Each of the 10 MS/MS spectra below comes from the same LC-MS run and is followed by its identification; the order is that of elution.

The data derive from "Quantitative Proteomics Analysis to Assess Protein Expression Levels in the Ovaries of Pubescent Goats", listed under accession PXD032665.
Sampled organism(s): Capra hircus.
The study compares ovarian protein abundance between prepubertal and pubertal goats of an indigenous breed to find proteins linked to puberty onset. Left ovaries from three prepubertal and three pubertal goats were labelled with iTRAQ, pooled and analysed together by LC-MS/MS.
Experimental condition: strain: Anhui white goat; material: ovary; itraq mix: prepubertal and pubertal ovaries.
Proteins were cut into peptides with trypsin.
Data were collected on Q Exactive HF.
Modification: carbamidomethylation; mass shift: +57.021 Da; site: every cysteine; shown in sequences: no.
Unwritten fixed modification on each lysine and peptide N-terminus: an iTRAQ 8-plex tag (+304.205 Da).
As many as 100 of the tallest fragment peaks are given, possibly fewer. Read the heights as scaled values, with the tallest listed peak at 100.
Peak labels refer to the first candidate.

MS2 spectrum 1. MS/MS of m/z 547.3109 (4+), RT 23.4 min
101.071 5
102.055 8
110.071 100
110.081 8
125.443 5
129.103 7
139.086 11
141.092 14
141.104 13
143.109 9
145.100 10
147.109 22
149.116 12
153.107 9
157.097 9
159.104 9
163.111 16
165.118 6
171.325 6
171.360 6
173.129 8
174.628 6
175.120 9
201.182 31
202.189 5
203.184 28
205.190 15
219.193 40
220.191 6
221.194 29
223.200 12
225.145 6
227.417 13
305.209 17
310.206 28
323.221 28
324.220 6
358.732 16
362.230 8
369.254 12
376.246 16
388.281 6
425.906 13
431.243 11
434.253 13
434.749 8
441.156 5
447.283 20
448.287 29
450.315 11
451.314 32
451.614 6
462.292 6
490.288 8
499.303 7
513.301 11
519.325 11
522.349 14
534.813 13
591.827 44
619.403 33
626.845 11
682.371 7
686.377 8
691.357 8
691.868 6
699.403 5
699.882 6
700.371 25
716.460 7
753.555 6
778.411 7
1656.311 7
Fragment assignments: 451.314 is y1, 522.349 is y2, 619.403 is y3, 310.206 is y3^2+, 716.460 is y4, 358.732 is y4^2+, 369.254 is b1^2+, 513.301 is b3^2+, 700.371 is b7^2+, 626.845 is b6-H2O^2+, 101.071 is Q immonium, 102.055 is E immonium, 305.209 is cleaved tag
Putative IDs:
- KCQASSEAPPAK 99%
Mods: only the fixed ones; Formula: C73[13C]21H160N25[15N]3O28S; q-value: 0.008; Precursor neutral mass: 2185.214 Da

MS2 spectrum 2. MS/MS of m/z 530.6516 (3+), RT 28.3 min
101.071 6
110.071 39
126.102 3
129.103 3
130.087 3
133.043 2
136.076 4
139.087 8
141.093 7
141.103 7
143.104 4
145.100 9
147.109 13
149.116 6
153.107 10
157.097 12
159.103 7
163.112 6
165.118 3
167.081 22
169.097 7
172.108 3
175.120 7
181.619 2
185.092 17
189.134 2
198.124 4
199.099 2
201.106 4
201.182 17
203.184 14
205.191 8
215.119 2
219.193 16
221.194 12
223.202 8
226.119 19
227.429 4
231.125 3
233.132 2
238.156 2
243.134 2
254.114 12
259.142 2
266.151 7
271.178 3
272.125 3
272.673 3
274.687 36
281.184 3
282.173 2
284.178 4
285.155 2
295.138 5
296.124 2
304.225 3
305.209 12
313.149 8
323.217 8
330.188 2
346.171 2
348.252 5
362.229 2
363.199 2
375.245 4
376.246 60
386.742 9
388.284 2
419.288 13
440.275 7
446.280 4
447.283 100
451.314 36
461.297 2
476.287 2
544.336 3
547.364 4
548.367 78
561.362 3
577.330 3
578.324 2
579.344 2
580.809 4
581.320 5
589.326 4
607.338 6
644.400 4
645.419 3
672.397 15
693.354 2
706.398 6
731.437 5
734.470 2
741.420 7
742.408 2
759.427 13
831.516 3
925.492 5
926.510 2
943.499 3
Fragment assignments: 451.314 is y1, 548.367 is y2, 274.687 is y2^2+, 734.470 is y4, 831.516 is y5, 376.246 is b1, 447.283 is b2, 544.336 is b3, 672.397 is b4, 759.427 is b5, 943.499 is b7, 741.420 is b5-H2O, 925.492 is b7-H2O, 348.252 is a1, 419.288 is a2, 644.400 is a4, 141.103 is internal AP-CO, 157.097 is internal SP-CO, 167.081 is internal SP-H2O, 169.097 is internal AP, 185.092 is internal SP, 226.119 is internal PQ, 295.138 is internal PQS-H2O, 313.149 is internal PQS, 101.071 is Q immonium, 305.209 is cleaved tag
Putative IDs:
- AAPQSPSVPK 99%
Mods: only the fixed ones; Formula: C57[13C]14H120N18[15N]2O20; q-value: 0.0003; Precursor neutral mass: 1588.933 Da

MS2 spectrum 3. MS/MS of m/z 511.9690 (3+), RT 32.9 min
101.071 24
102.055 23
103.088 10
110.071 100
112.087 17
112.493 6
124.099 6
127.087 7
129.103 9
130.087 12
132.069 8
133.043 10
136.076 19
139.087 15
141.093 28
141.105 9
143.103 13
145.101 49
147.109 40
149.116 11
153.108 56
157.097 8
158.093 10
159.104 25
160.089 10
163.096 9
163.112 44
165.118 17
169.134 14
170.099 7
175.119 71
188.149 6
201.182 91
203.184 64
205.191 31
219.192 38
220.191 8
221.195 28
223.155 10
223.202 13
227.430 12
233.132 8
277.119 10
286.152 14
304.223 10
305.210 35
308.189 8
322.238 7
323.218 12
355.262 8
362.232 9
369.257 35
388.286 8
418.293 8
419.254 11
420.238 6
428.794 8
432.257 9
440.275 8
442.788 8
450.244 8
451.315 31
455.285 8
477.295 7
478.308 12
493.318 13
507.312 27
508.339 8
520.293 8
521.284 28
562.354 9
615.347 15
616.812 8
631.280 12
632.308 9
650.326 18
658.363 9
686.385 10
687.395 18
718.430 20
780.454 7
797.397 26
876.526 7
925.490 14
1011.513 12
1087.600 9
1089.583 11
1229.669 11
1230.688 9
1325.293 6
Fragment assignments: 175.119 is y1, 450.244 is y3, 521.284 is y4, 650.326 is y5, 797.397 is y6, 369.257 is b1^2+, 442.788 is b2^2+, 507.312 is b3^2+, 158.093 is y1-NH3, 286.152 is y2-NH3, 632.308 is y5-H2O, 101.071 is Q immonium, 102.055 is E immonium, 112.087 is R-NH3 immonium, 305.210 is cleaved tag
Putative IDs:
- KFEAFQR 95%
Mods: only the fixed ones; Formula: C57[13C]14H112N18[15N]2O17; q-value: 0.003; Precursor neutral mass: 1532.885 Da

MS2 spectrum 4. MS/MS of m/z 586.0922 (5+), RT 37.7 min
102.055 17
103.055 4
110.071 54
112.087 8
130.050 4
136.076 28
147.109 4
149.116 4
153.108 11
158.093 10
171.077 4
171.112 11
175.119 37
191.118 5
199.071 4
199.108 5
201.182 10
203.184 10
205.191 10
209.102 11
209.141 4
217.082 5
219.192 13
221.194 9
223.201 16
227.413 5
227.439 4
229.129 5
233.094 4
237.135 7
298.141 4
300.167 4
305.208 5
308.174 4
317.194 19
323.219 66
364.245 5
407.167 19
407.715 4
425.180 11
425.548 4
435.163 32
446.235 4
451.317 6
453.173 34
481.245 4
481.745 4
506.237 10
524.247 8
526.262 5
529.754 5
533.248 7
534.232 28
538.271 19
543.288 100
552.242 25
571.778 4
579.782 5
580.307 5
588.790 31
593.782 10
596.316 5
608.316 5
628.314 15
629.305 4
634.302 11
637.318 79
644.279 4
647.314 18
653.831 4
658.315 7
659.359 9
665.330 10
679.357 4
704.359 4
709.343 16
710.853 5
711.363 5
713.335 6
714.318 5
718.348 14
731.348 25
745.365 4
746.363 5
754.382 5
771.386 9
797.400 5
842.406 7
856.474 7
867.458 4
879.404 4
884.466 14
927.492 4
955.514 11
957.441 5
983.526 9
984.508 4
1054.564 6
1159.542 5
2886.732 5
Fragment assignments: 175.119 is y1, 317.194 is y3, 446.235 is y4, 543.288 is y5, 658.315 is y6, 407.715 is y7^2+, 481.245 is y8^2+, 538.271 is y9^2+, 588.790 is y10^2+, 637.318 is y11^2+, 710.853 is y12^2+, 746.363 is y13^2+, 653.831 is b9^2+, 718.348 is b10^2+, 158.093 is y1-NH3, 229.129 is y2-NH3, 300.167 is y3-NH3, 526.262 is y5-NH3, 529.754 is y9-NH3^2+, 1159.542 is y10-NH3, 579.782 is y10-H2O^2+, 628.314 is y11-H2O^2+, 709.343 is b10-H2O^2+, 171.112 is internal PT-CO, 199.071 is internal SE-H2O, 199.108 is internal PT, 209.102 is internal AH, 209.141 is internal HV-CO, 217.082 is internal SE, 237.135 is internal HV, 298.141 is internal PEA, 308.174 is internal AHV, 533.248 is internal NFRD, 731.348 is internal PTNFRD, 102.055 is E immonium, 110.071 is H immonium, 112.087 is R-NH3 immonium, 136.076 is Y immonium, 481.745 is y8^2+ isotope
Putative IDs:
- EDAHVLYSSEAFPTNFRDPEAAR 99%
Mods: only the fixed ones; Formula: C122[13C]7H192N35[15N]O42; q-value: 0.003; From protein: Serpin domain-containing protein (LOC102174166, A0A452EWZ3); Precursor neutral mass: 2925.425 Da

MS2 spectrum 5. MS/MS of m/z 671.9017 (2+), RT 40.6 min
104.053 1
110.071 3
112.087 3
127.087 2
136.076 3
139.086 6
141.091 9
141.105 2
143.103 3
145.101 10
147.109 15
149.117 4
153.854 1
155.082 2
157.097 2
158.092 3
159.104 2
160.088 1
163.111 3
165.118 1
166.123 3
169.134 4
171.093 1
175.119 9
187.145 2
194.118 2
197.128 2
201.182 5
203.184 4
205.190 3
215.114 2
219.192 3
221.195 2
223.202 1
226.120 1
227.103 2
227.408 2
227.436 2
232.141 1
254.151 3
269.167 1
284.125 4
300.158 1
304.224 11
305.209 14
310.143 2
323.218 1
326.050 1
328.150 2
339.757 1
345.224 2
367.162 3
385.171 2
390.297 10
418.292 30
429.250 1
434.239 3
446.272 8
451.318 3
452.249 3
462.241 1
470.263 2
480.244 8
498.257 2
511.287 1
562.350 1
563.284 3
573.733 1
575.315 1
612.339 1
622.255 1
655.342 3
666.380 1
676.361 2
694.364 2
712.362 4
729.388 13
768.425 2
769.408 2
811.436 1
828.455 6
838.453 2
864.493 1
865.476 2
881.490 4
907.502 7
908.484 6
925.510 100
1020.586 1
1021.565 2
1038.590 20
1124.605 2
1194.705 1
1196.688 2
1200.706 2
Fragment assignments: 175.119 is y1, 232.141 is y2, 345.224 is y3, 446.272 is y4, 575.315 is y5, 729.388 is y7, 828.455 is y8, 925.510 is y9, 418.292 is b1, 158.092 is y1-NH3, 215.114 is y2-NH3, 429.250 is y4-NH3, 655.342 is y6-NH3, 712.362 is y7-NH3, 811.436 is y8-NH3, 907.502 is y9-H2O, 908.484 is y9-NH3, 390.297 is a1, 127.087 is internal GP-CO, 155.082 is internal GP, 157.097 is internal VG, 169.134 is internal PV-CO, 197.128 is internal PV, 227.103 is internal PE, 254.151 is internal PVG, 284.125 is internal GPE, 328.150 is internal PET, 385.171 is internal GPET, 480.244 is internal PVGPE, 498.257 is internal PETLG, 112.087 is R-NH3 immonium
Putative IDs:
- IPVGPETLGR 99%
Mods: only the fixed ones; Formula: C53[13C]7H103N16[15N]O17; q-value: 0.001; From protein: ATP synthase subunit beta (ATP5F1B, A0A8C2SEU8); Precursor neutral mass: 1341.789 Da

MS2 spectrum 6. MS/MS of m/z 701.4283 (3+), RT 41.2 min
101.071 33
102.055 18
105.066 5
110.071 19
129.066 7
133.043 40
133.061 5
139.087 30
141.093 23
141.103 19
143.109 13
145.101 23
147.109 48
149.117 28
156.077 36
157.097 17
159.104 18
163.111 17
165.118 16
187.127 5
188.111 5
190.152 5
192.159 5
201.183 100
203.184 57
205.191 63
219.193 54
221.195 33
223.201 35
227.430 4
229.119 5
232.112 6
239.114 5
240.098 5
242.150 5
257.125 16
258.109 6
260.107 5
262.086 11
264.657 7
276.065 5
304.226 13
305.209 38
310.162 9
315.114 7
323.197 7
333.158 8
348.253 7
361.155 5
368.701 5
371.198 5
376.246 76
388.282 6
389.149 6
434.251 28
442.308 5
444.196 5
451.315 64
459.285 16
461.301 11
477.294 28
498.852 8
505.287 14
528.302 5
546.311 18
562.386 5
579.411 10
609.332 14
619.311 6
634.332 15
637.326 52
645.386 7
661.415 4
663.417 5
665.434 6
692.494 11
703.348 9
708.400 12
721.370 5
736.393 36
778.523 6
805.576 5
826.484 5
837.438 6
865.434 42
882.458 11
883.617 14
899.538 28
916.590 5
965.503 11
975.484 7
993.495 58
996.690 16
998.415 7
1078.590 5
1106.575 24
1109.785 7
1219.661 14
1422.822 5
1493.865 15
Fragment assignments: 451.315 is y1, 883.617 is y2, 442.308 is y2^2+, 996.690 is y3, 498.852 is y3^2+, 1109.785 is y4, 376.246 is b1, 477.294 is b2, 637.326 is b3, 736.393 is b4, 865.434 is b5, 993.495 is b6, 1106.575 is b7, 1219.661 is b8, 826.484 is b9^2+, 459.285 is b2-H2O, 619.311 is b3-H2O, 975.484 is b6-H2O, 348.253 is a1, 609.332 is a3, 708.400 is a4, 837.438 is a5, 965.503 is a6, 361.155 is internal TCV, 389.149 is internal CVE, 101.071 is Q immonium, 102.055 is E immonium, 133.043 is C(cam) immonium, 305.209 is cleaved tag
Putative IDs:
- ATCVEQILKK 99%
Mods: only the fixed ones; Formula: C72[13C]21H164N23[15N]3O25S; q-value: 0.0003; Precursor neutral mass: 2101.263 Da

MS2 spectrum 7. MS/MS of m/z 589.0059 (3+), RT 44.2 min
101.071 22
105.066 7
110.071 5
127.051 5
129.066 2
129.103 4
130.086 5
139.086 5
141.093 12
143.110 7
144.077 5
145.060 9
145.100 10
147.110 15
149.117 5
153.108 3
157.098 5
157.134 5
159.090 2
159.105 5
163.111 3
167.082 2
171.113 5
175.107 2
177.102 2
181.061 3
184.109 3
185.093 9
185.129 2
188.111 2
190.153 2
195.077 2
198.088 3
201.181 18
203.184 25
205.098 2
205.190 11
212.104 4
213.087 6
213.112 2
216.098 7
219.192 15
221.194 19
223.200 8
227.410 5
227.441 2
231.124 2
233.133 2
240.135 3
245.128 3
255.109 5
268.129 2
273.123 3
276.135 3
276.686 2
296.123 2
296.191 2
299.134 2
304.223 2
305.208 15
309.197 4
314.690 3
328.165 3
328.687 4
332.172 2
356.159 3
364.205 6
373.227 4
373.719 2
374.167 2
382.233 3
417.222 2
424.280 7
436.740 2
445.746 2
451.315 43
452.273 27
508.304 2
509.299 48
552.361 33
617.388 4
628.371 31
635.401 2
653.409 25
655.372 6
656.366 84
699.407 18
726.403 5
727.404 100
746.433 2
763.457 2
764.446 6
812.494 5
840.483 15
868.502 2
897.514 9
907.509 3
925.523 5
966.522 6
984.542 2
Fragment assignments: 451.315 is y1, 552.361 is y2, 276.686 is y2^2+, 653.409 is y3, 868.502 is y5, 925.523 is y6, 452.273 is b1, 509.299 is b2, 656.366 is b3, 727.404 is b4, 840.483 is b5, 897.514 is b6, 984.542 is b7, 635.401 is y3-H2O, 763.457 is y4-H2O, 764.446 is y4-NH3, 382.233 is y4-H2O^2+, 907.509 is y6-H2O, 966.522 is b7-H2O, 424.280 is a1, 628.371 is a3, 699.407 is a4, 812.494 is a5, 127.051 is internal GS-H2O, 145.060 is internal GS, 157.134 is internal AI-CO, 171.113 is internal IG, 185.129 is internal AI, 216.098 is internal SQ, 276.135 is internal GFA, 374.167 is internal GSQT, 101.071 is Q immonium, 305.208 is cleaved tag
Putative IDs:
- FGFAIGSQTTK 99%
Mods: only the fixed ones; Formula: C67[13C]14H129N19[15N]2O22; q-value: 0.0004; Precursor neutral mass: 1763.996 Da

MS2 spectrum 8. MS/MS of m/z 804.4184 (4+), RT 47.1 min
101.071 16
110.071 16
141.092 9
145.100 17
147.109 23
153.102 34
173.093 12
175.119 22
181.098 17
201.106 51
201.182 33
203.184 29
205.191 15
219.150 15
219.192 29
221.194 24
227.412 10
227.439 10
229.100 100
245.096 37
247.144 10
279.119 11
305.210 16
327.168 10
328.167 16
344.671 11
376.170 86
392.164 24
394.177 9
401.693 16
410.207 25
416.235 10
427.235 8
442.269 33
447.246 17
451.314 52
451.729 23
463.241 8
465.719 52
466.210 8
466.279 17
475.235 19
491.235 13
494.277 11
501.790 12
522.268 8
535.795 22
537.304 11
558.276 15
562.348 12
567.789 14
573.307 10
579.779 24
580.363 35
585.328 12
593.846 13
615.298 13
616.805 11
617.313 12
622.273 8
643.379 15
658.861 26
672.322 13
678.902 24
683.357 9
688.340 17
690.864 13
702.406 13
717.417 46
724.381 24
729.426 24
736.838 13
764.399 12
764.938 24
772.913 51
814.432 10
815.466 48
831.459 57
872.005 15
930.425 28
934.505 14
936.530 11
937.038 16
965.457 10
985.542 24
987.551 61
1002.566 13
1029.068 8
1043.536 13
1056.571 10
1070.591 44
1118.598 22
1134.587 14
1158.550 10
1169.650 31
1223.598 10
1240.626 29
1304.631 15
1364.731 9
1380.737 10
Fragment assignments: 175.119 is y1, 466.279 is y4, 1002.566 is y8, 501.790 is y8^2+, 537.304 is y9^2+, 593.846 is y10^2+, 643.379 is y11^2+, 678.902 is y12^2+, 729.426 is y13^2+, 764.938 is y14^2+, 815.466 is y15^2+, 872.005 is y16^2+, 936.530 is y17^2+, 1029.068 is y19^2+, 442.269 is b1, 573.307 is b2, 688.340 is b3, 344.671 is b3^2+, 401.693 is b5^2+, 930.425 is b6, 465.719 is b6^2+, 1043.536 is b7, 522.268 is b7^2+, 1158.550 is b8, 579.779 is b8^2+, 672.322 is b10^2+, 736.838 is b11^2+, 965.457 is b16^2+, 702.406 is y6-NH3, 985.542 is y8-NH3, 1056.571 is y9-NH3, 1169.650 is y10-NH3, 585.328 is y10-NH3^2+, 101.071 is Q immonium, 110.071 is H immonium, 305.210 is cleaved tag, 937.038 is y17^2+ isotope
Putative IDs:
- HMDGGQIDGQEITATAVLAPWPRPPPR 99%
Mods: only the fixed ones; Formula: C135[13C]7H224N41[15N]O41S; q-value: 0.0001; Precursor neutral mass: 3213.644 Da

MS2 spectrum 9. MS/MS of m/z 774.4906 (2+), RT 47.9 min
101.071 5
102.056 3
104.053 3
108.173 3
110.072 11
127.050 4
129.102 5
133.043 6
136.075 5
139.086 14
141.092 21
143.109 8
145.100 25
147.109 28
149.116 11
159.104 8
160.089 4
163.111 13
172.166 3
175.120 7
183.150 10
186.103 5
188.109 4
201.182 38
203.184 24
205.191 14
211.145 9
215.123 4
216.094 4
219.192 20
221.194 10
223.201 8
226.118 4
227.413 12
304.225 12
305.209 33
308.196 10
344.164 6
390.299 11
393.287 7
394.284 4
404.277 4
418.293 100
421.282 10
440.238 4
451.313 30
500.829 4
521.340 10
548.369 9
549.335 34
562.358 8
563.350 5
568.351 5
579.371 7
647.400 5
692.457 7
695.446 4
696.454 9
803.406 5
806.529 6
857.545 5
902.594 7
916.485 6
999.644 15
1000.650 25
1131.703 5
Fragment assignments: 451.313 is y1, 579.371 is y2, 692.457 is y3, 902.594 is y5, 999.644 is y6, 418.293 is b1, 549.335 is b2, 390.299 is a1, 521.340 is a2, 308.196 is internal PPL, 101.071 is Q immonium, 104.053 is M immonium, 305.209 is cleaved tag
Putative IDs:
- LMPPLIQK 98%
Mods: only the fixed ones; Formula: C58[13C]14H126N16[15N]2O16S; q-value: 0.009; Precursor neutral mass: 1546.967 Da

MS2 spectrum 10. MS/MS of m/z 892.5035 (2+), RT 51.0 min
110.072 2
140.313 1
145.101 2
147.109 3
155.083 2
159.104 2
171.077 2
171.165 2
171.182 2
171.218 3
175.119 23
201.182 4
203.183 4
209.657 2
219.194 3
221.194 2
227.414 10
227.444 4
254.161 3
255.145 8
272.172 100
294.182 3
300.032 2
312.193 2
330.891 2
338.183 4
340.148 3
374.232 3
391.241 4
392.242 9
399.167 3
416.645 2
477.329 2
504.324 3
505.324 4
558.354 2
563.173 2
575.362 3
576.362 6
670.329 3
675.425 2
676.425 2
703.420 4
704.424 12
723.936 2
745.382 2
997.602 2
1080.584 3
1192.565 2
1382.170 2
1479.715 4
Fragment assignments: 175.119 is y1, 272.172 is y2, 670.329 is y5, 1080.584 is y9, 392.242 is b1, 505.324 is b2, 576.362 is b3, 704.424 is b4, 254.161 is y2-H2O, 255.145 is y2-NH3, 558.354 is b3-H2O, 997.602 is b7-H2O, 477.329 is a2, 676.425 is a4, 294.182 is internal PLT-H2O, 312.193 is internal PLT, 399.167 is internal PWD
Putative IDs:
- SLAQPLTVPWDPR 99%
Mods: only the fixed ones; Formula: C75[13C]7H130N21[15N]O22; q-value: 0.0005; Precursor neutral mass: 1782.992 Da